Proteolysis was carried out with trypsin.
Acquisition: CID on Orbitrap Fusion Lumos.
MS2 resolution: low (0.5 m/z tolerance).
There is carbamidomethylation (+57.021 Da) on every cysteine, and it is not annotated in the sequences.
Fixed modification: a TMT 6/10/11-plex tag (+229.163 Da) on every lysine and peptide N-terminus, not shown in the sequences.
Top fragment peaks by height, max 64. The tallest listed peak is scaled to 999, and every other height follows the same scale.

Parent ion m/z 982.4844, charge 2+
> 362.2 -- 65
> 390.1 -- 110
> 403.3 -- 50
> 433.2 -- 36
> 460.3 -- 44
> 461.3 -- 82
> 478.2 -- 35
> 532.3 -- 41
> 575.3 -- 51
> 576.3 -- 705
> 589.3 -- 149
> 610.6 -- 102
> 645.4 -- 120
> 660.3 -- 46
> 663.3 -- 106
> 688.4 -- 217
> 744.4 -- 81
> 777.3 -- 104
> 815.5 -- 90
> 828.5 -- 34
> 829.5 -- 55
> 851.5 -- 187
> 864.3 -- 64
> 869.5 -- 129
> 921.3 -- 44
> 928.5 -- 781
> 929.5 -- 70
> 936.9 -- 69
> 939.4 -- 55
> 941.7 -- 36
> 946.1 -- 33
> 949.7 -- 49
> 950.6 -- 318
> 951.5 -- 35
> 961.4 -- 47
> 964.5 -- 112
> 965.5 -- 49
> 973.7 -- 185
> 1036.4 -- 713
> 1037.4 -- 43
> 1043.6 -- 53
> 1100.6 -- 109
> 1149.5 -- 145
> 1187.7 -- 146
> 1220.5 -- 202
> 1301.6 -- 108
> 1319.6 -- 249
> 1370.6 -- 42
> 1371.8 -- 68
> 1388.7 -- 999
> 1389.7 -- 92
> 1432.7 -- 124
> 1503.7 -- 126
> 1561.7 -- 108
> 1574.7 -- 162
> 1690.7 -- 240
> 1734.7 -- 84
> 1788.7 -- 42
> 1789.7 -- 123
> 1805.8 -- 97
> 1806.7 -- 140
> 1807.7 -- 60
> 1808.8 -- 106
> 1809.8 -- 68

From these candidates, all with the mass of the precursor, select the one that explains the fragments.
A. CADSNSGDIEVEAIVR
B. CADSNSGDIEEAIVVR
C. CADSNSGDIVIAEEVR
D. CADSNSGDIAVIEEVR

Option D. Ion types: b and y; matched: 20 for A, 20 for B, 24 for C and 28 for D.

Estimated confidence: 99%
Identified fragments:
a1 362.2
b1 390.1
y3 403.3
a2 433.2
b2 461.3
y4 532.3
b3 576.3
y5 645.4
b4 663.3
y6 744.4
b5 777.3
y7 815.5
b6 864.3
b7 921.3
y8 928.5
y8 iso1 929.5
precursor-H2O++ 973.7
b8 1036.4
b8 iso1 1037.4
y9 1043.6
y10 1100.6
b9 1149.5
y11 1187.7
b10 1220.5
y12 or b11-H2O 1301.6
b11 1319.6
y13-H2O 1370.6
y13-NH3 1371.8
y13 1388.7
y13 iso1 1389.7
b12 1432.7
y14 1503.7
b13 1561.7
y15 1574.7
b14 1690.7
b15 1789.7